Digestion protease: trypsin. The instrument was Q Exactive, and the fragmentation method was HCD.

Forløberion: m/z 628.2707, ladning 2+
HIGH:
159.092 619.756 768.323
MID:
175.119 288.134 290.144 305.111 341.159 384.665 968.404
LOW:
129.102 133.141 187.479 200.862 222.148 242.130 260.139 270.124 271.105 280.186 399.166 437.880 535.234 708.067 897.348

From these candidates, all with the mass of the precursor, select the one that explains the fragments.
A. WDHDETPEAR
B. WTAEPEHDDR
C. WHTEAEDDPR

B, i.e. WTAEPEHDDR. Number of matched b and y ions: 2 for A, 7 for B and 2 for C.

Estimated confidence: high, 98%
Peak identities:
imm. W 159.092
y1 175.119
a2 260.139
b2-H2O 270.124
b2 288.134
y2 290.144
b3-H2O 341.159
y6++ 384.665
y9++ 535.234
precursor-NH3++ 619.756
y6 768.323
y8 968.404